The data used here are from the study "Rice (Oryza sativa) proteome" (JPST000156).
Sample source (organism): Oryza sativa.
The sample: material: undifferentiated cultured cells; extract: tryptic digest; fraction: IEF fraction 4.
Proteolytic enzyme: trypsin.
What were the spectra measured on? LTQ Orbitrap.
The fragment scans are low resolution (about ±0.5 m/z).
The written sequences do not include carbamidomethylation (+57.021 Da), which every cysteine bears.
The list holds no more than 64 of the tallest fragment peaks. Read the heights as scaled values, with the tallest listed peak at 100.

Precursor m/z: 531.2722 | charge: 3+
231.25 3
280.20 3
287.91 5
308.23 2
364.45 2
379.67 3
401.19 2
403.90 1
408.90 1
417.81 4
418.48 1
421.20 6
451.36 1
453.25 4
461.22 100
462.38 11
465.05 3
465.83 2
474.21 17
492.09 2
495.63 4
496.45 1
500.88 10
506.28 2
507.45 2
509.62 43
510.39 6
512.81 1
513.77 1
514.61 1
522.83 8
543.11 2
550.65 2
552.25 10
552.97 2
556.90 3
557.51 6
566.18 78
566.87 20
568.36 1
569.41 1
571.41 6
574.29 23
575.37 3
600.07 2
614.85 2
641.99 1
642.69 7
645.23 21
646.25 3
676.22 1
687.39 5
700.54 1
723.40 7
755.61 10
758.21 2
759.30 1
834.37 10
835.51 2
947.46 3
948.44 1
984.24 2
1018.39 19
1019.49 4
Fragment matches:
ion	m/z
y4	461.22
y4^2	231.25
y6 +AI	645.23
y7^2 +L	379.67
y8^2 +F	453.25
b6	687.39
b7 +F	834.37
b7^2	417.81
b8 +L	947.46
b8^2	474.21
b10^2 +AI	566.18
b13^2 +PGC	723.40
b9-H2O^2 or y9-H2O^2	500.88
b9^2 or y9^2	509.62
y5 or b5	574.29
b9 or y9	1018.39
y4 13C	462.38
y6 13C	646.25
b7 13C	835.51
b8 13C	948.44
Putative peptide: SHDFSLFLAIPGCK, secure
Molecular formula: C73H110N18O20S
Calculated monoisotopic mass: 1590.7864 Da
Mass error: +5.2 ppm
Share of listed intensity explained: 72%
Cleavages seen: 5 of 13
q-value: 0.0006
Stretches of unproven order: S1-L6, A9-I10, P11-C13